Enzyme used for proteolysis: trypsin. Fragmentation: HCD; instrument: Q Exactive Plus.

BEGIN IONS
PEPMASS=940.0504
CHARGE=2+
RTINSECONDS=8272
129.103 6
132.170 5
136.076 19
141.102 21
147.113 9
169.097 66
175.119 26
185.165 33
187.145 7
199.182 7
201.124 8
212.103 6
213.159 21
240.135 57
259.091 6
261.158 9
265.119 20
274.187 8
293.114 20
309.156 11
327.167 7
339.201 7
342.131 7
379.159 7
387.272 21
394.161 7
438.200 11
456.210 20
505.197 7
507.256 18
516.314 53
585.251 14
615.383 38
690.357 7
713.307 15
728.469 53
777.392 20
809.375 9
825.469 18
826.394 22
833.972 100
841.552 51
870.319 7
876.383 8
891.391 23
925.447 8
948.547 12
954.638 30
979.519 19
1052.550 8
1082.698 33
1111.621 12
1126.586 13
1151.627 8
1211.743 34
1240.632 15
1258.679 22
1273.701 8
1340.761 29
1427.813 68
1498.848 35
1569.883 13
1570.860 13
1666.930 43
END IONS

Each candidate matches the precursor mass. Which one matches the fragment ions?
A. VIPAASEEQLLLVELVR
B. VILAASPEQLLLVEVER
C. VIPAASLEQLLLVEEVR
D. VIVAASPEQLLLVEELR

A - VIPAASEEQLLLVELVR. Count the b and y ions that match: 18 for A, 4 for B, 9 for C and 4 for D.

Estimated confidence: confident
Annotation:
141.102  internal PA-CO
169.097  internal PA
175.119  y1
185.165  a2
213.159  b2
240.135  internal PAA
259.091  internal EE
274.187  y2
327.167  internal PAAS
387.272  y3
456.210  internal PAASE
516.314  y4
585.251  internal PAASEE
615.383  y5
728.469  y6
825.469  y15-NH3²⁺
833.972  y15²⁺
841.552  y7
954.638  y8
1082.698  y9
1151.627  b11
1211.743  y10
1340.761  y11
1427.813  y12
1498.848  y13
1569.883  y14
1666.930  y15
Apparently also in the isolation window: YSQFINFPIYVWSSK (2+, m/z 939.98): y1 147.113, b3 379.159, y4 507.256, y8 979.519, y9 1126.586, y10 1240.632